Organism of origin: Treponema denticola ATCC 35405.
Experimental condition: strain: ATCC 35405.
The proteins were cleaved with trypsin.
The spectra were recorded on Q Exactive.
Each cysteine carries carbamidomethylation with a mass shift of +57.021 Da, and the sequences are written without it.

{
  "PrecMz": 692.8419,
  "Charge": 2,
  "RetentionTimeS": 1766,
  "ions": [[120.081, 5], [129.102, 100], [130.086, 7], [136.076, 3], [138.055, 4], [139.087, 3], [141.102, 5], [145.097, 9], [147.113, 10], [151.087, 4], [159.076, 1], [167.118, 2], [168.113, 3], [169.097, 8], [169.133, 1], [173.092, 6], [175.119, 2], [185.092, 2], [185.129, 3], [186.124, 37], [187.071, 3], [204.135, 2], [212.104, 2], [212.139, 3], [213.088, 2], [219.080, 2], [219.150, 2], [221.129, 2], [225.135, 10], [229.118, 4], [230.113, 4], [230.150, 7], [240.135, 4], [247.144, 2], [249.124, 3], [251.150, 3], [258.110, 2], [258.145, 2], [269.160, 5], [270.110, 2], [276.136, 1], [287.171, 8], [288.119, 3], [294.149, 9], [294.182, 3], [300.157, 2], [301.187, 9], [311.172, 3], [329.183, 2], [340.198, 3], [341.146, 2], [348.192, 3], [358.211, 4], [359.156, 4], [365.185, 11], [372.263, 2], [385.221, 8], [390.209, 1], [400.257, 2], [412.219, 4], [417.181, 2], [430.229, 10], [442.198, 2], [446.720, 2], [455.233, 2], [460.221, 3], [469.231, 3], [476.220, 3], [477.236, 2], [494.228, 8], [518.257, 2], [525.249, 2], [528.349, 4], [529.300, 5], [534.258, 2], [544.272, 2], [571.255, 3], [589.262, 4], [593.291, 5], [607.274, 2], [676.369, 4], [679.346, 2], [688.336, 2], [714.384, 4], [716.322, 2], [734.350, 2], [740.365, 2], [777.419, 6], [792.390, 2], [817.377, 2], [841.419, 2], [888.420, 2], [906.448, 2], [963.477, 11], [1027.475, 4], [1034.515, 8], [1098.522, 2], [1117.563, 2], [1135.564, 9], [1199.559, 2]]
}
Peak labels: y1-H2O (129.102) | b2 (186.124) | y9-CH4SO (963.477) | y3 (365.185) | y4-CH4SO (430.229) | y1 (147.113) | y3-CH4SO (301.187) | y11-CH4SO (1135.564) | y2 (294.149) | y10-CH4SO (1034.515) | y4 (494.228) | b3 (287.171) | b2-NH3 (169.097) | y2-CH4SO (230.150) | y1-NH3 (130.086) | y7-CH4SO (777.419) | y5-CH4SO (529.300) | y5 (593.291) | F immonium (120.081) | b3-H2O (269.160) | y6-CH4SO (676.369) | TAG internal (230.113) | y9 (1027.475) | b4 (358.211) | TAGE internal (359.156) | b4-H2O (340.198) | b2-H2O (168.113) | GET internal (288.119) | y4-H2O (476.220) | TFV internal (348.192) | y10 (1098.522) | y7 (841.419) | GET-H2O internal (270.110) | y6 (740.365) | TAG-H2O internal (212.104) | VEA internal (300.157) | AGE internal (258.110) | ETFV internal (477.236) | b6 (544.272) | b8 (792.390) | y11 (1199.559) | y2-H2O (276.136)
Candidate sequences:
  GKTAGETFVEAM[Oxidation]K [0.99]
Modified residues: oxidation on M12
Elemental formula: C59H97N15O21S
Explained intensity: 66%
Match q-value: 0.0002
Protein match: Lipoprotein (TDE_0186, Q73RA5)
Observed mass: 1383.669 Da
Order taken from the database: G1-K2, G5-E6